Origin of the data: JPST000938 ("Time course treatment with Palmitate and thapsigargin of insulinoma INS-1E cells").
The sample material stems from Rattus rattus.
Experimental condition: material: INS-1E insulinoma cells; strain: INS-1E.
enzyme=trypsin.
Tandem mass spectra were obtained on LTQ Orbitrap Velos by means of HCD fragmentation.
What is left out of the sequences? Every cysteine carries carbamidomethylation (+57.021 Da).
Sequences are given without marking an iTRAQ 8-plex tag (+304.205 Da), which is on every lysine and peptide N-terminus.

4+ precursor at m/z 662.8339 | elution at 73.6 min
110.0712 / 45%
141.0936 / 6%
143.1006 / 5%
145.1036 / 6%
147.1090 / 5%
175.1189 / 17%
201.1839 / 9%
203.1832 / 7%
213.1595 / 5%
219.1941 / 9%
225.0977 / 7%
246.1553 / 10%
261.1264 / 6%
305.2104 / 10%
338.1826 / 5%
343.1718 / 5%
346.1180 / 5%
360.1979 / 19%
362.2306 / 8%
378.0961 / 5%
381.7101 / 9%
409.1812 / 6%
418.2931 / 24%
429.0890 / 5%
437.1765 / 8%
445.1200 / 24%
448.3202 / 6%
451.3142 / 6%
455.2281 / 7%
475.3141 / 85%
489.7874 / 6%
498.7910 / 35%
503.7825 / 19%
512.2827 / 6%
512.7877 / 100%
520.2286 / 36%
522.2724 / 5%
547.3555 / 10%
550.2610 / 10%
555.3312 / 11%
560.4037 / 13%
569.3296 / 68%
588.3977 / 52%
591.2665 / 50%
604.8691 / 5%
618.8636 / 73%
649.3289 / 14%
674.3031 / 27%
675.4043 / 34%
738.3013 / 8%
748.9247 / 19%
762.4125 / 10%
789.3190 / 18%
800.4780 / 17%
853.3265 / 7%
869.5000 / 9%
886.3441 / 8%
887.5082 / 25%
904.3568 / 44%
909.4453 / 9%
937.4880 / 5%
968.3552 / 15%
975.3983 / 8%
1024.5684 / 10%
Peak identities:
- y(1) +R, 175.1189
- y(2) +A, 246.1553
- y(3) +N, 360.1979
- y(4) +C, 520.2286
- y(5) +A, 591.2665
- y(6) +M[Oxidation], 738.3013
- y(7) +D, 853.3265
- y(8) +D, 968.3552
- b(1) +L, 418.2931
- b(2) +G, 475.3141
- b(3) +I, 588.3977
- b(5) +PD, 800.4780
- b(6) +S, 887.5082
- b(7) +H, 1024.5684
- b(7) 2+, 512.7877
- b(8) 2+ +I, 569.3296
- b(9) 2+ +V, 618.8636
- b(10) 2+ +L, 675.4043
- b(11) 2+ +M[Oxidation], 748.9247
- y(3)-NH3, 343.1718
- y(6)-CH4SO, 674.3031
- y(7)-CH4SO, 789.3190
- y(8)-CH4SO, 904.3568
- y(9)-CH4SO, 975.3983
- b(6)-H2O, 869.5000
- b(7)-H2O 2+, 503.7825
- a(3), 560.4037
- int IV, 213.1595
- int SH, 225.0977
- int LM[Oxidation], 261.1264
- int SHI, 338.1826
- int ACN, 346.1180
- int DDM[Oxidation], 378.0961
- int PDSH, 437.1765
- int PDSHI, 550.2610
- int PDSHIV, 649.3289
- immonium H, 110.0712
- whole tag, 305.2104
Likeliest peptide: LGIPDSHIVLM[Oxidation]LADDM[Oxidation]ACNAR
Conf.: confident
PTMs: oxidation on M11 and oxidation on M16
Formula: C104[13C]7H186N31[15N]O36S3
Calculated monoisotopic mass: 2647.3075 Da
Precursor mass error: -0.4 ppm
Intensity explained: 80%
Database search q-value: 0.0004